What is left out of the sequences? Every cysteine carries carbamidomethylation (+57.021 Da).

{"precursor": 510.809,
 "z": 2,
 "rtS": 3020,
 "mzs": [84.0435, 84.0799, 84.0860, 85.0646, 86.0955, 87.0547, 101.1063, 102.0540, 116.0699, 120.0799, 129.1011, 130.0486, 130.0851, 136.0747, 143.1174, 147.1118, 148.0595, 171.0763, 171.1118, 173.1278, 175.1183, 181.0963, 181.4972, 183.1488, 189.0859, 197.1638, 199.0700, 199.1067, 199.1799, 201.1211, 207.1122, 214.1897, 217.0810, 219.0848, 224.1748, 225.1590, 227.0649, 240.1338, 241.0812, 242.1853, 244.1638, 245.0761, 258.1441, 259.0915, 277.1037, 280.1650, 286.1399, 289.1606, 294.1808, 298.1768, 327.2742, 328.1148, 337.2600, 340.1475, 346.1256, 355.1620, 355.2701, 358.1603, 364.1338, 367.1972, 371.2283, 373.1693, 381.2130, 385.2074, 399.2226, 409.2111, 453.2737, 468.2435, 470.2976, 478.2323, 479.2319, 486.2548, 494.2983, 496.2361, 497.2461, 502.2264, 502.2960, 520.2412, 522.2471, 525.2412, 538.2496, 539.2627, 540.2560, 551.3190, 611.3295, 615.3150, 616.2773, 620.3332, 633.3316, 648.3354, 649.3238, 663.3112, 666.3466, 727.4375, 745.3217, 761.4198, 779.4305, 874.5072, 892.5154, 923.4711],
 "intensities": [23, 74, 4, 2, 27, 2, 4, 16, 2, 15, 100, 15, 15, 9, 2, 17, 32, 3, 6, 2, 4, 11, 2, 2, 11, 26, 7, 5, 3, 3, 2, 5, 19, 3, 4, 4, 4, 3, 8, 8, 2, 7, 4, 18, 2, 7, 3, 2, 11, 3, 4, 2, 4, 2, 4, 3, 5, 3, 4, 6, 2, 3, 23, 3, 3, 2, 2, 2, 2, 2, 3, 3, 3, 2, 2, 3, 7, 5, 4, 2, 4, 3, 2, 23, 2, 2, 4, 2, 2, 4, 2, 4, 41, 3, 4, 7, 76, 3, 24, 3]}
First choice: KILN[Deamidated]GISFK (99%)
Mods: deamidation on N4; Calculated mass: 1019.6015 Da; Explained intensity: 60%; Organism: Pisum sativum
Peak identities:
immonium K-NH3 84.08
immonium L/I 86.10
a1 101.11
immonium F 120.08
y1-H2O 129.10
y1-NH3 130.09
y1 147.11
a2 214.19
b2-H2O 224.17
b2-NH3 225.16
int. GIS-H2O 240.13
b2 242.19
int. GIS 258.14
int. LN[Deamidated]G 286.14
y2 294.18
a3 327.27
b3-H2O 337.26
b3 355.27
int. N[Deamidated]GIS 373.17
y3 381.21
int. ILN[Deamidated]G 399.22
b4-NH3 453.27
b4 470.30
y4 494.30
prec-NH3 2+ 502.30
y5 551.32
y6-H2O 648.34
y6-NH3 649.32
y6 666.35
b7 727.44
y7-H2O 761.42
y7 779.43
b8 874.51
y8 892.52

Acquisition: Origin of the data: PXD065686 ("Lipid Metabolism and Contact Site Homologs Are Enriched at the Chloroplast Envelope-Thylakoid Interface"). Sample species: Lathyrus oleraceus. Experimental condition: material: chloroplast membrane fraction; extract: sucrose gradient membrane fraction, in-gel tryptic digest. The proteins were cleaved with trypsin. The experiment used Orbitrap Eclipse as its mass spectrometer.